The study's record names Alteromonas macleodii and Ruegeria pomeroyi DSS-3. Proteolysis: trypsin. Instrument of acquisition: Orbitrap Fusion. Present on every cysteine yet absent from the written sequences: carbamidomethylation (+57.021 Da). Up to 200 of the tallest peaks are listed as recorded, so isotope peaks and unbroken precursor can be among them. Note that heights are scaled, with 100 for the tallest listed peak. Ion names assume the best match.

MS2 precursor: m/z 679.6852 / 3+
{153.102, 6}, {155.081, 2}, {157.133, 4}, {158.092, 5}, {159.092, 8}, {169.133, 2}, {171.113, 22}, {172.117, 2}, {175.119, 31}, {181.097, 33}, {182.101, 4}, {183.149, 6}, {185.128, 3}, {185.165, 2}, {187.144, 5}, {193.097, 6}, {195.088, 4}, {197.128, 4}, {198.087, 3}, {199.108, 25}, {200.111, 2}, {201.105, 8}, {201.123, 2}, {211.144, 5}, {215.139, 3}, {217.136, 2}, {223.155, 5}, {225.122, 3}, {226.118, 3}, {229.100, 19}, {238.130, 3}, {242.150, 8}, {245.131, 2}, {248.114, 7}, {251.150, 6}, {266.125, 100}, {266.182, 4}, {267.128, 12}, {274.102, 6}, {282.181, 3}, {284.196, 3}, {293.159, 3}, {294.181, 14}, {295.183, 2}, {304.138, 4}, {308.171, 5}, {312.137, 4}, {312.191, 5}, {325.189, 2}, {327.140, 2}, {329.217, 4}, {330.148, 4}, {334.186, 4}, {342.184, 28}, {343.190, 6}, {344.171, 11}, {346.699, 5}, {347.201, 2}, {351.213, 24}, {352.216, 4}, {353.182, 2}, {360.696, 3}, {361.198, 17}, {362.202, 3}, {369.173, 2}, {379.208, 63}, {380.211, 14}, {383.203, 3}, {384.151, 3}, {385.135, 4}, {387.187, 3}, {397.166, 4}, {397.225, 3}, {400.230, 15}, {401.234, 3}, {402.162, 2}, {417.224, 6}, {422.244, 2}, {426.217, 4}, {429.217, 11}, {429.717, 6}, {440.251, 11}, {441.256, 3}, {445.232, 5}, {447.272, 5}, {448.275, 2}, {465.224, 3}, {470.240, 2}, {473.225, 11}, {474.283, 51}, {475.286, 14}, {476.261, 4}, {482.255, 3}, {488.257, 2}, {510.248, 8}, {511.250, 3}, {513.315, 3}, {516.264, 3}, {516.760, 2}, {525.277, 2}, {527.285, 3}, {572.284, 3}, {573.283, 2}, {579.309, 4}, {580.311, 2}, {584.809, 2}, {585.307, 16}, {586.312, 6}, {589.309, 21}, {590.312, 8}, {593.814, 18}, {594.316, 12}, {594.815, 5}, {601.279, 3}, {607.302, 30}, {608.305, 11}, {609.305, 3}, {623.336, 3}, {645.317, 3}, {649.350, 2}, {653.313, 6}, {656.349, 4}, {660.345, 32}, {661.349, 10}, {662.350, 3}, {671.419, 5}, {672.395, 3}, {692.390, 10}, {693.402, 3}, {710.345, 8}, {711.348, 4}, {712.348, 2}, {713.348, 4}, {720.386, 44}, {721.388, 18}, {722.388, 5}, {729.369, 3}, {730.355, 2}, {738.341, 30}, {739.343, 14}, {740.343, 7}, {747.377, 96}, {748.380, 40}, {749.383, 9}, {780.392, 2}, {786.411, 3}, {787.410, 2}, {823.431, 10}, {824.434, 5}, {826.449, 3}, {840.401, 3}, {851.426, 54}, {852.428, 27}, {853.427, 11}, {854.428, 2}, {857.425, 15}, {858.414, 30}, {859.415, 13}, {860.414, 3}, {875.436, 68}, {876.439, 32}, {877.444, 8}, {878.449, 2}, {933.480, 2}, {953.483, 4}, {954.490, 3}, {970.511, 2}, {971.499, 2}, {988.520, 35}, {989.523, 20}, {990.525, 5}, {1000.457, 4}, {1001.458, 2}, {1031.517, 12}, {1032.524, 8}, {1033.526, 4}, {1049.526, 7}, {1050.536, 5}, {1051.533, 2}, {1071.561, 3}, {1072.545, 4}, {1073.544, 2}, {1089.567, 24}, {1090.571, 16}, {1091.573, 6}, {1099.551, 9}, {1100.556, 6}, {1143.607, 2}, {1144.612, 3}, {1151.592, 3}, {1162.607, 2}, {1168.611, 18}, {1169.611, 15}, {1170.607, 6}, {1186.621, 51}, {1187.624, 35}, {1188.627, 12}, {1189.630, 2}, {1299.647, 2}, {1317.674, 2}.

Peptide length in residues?
Residue count: 18.

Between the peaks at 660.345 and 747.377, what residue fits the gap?
They sit 87.032 apart, and that matches serine (S) (residue mass 87.032).

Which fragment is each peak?
175.119: y1 +R
361.198: y2 +W
474.283: y3 +L
589.309: y4 +D
660.345: y5 +A
747.377: y6 +S
875.436: y7 +Q
988.520: y8 +L
1089.567: y9 +T
1186.621: y10 +P
593.814: y10²⁺
266.125: b3 +AGH
379.208: b4 +I
476.261: b5 +P
607.302: b6 +M
720.386: b7 +L
360.696: b7²⁺
851.426: b8 +M
426.217: b8²⁺
1049.526: b10 +PT
1162.607: b11 +L
158.092: y1-NH3
343.190: y2-H2O
344.171: y2-NH3
572.284: y4-NH3
729.369: y6-H2O
730.355: y6-NH3
857.425: y7-H2O
858.414: y7-NH3
429.217: y7-H2O²⁺
970.511: y8-H2O
971.499: y8-NH3
1071.561: y9-H2O
1072.545: y9-NH3
1168.611: y10-H2O
584.809: y10-H2O²⁺
1299.647: y11-H2O
248.114: b3-H2O
1031.517: b10-H2O
516.264: b10-H2O²⁺
238.130: a3
351.213: a4
579.309: a6
692.390: a7
823.431: a8
171.113: internal PT-CO
181.097: internal PT-H2O
183.149: internal IP-CO
187.144: internal TL-CO
195.088: internal GH
197.128: internal TL-H2O
199.108: internal PT
201.105: internal PM-CO
211.144: internal IP
215.139: internal TL
217.136: internal ML-CO
223.155: internal HI-CO
229.100: internal PM
242.150: internal LQ
245.131: internal ML
251.150: internal HI
274.102: internal SAD
294.181: internal PTL-H2O
308.171: internal GHI
312.137: internal MPT-H2O
312.191: internal PTL
330.148: internal MPT
342.184: internal IPM
387.187: internal SADL
402.162: internal QSAD
440.251: internal PTLQ
473.225: internal PMLM
527.285: internal PTLQS
159.092: imm(W)
172.117: internal PT-CO iso1
182.101: internal PT-H2O iso1
200.111: internal PT iso1
267.128: b3 iso1
295.183: internal PTL-H2O iso1
352.216: a4 iso1
362.202: y2 iso1
380.211: b4 iso1
429.717: y7-H2O²⁺ iso1
441.256: internal PTLQ iso1
475.286: y3 iso1
580.311: a6 iso1
590.312: y4 iso1
594.316: y10²⁺ iso1
594.815: y10²⁺ iso2
608.305: b6 iso1
609.305: b6 iso2
661.349: y5 iso1
662.350: y5 iso2
721.388: b7 iso1
722.388: b7 iso2
748.380: y6 iso1
749.383: y6 iso2
824.434: a8 iso1
852.428: b8 iso1
853.427: b8 iso2
854.428: b8 iso3
859.415: y7-NH3 iso1
860.414: y7-NH3 iso2
876.439: y7 iso1
877.444: y7 iso2
878.449: y7 iso3
989.523: y8 iso1
990.525: y8 iso2
1032.524: b10-H2O iso1
1033.526: b10-H2O iso2
1050.536: b10 iso1
1051.533: b10 iso2
1073.544: y9-NH3 iso1
1090.571: y9 iso1
1091.573: y9 iso2
1169.611: y10-H2O iso1
1170.607: y10-H2O iso2
1187.624: y10 iso1
1188.627: y10 iso2
1189.630: y10 iso3

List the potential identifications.
AGHIPMLMPTLQSADLWR - confident

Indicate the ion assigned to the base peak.
That's b3 at m/z 266.125, in other words the first 3 residues (AGH), charge 1+.